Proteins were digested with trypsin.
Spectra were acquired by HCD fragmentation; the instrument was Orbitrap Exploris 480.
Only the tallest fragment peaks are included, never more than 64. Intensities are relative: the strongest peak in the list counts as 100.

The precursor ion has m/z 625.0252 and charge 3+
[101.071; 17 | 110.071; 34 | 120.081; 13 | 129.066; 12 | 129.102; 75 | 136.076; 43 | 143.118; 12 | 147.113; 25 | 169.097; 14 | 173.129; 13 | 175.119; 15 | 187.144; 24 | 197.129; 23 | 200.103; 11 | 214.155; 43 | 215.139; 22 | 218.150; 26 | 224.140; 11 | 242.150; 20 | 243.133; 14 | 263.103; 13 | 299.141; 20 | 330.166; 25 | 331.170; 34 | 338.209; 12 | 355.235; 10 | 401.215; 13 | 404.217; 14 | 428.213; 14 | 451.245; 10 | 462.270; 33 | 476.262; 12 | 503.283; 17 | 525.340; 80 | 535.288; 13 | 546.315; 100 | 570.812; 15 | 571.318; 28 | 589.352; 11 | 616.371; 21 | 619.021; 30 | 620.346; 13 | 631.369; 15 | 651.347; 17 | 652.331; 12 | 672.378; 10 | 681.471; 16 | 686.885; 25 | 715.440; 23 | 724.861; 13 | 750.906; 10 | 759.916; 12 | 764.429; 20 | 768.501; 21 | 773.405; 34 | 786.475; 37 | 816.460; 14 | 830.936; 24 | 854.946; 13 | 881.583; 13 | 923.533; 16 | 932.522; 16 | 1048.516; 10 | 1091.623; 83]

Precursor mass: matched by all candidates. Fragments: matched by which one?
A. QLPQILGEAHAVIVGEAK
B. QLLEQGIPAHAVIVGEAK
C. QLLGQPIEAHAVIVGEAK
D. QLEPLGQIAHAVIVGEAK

B, namely QLLEQGIPAHAVIVGEAK.

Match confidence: confident, 99%
Identified fragments: 101.071 = a1, 110.071 = imm(H), 129.102 = y1-H2O, 147.113 = y1, 169.097 = int(PA), 214.155 = a2, 215.139 = int(LE-CO), 218.150 = y2, 224.140 = b2-H2O, 242.150 = b2, 243.133 = int(LE), 330.166 = y3-NH3, 338.209 = b3-NH3, 355.235 = b3, 404.217 = y4, 428.213 = int(LEQG), 462.270 = y9++, 476.262 = int(PAHAV), 503.283 = y5, 546.315 = y11++, 570.812 = b11-H2O++, 616.371 = y6, 619.021 = p-H2O+++, 620.346 = b12-H2O++, 631.369 = y13++, 651.347 = b6-H2O, 652.331 = b6-NH3, 686.885 = y14-NH3++, 715.440 = y7, 759.916 = y15++, 764.429 = b7-H2O, 786.475 = y8, 816.460 = y16++, 923.533 = y9, 932.522 = b9-H2O, 1091.623 = y11